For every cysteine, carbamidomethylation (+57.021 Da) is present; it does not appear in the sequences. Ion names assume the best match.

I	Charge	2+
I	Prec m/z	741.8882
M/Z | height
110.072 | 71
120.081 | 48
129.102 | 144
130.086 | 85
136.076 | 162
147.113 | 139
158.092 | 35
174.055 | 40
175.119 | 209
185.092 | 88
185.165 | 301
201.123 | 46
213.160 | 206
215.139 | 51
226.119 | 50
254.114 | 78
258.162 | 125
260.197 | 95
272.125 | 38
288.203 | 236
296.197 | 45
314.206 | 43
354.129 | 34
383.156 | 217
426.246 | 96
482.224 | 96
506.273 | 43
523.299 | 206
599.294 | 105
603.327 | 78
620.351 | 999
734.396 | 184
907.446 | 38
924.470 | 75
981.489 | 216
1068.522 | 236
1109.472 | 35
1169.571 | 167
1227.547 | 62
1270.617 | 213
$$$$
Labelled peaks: y1-NH3 at 158.09; y1 at 175.12; a2 at 185.17; b2 at 213.16; internal LT at 215.14; b3-H2O at 296.20; b3 at 314.21; y4 at 426.25; y5-NH3 at 506.27; y5 at 523.30; y6-NH3 at 603.33; y6 at 620.35; y7 at 734.40; y8-NH3 at 907.45; y8 at 924.47; y9 at 981.49; y10 at 1068.52; y11 at 1169.57; y12 at 1270.62
Candidate sequences: {"VLTTSGW[Trp->Kynurenin]NPPPGPR": "90%"}
Modified residues: oxidation to kynurenine on W7 | Elemental formula: C66H103N19O20 | Theoretical neutral mass: 1481.7627 Da | Precursor error: -0.6 ppm | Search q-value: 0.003

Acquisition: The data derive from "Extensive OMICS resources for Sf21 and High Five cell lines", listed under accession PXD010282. Organisms in this study: Spodoptera frugiperda and Trichoplusia ni. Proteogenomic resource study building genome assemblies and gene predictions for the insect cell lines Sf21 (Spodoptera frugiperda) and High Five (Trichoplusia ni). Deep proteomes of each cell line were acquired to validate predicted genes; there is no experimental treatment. Recorded for this sample: strain: Sf21; material: cells; extract: tryptic peptides, high pH reversed-phase prefractionated; method: MaxQuant Andromeda peak list, HCD FTMS. Proteolytic enzyme: trypsin. Fragments with a clear isotope pattern were recalculated as singly charged ions.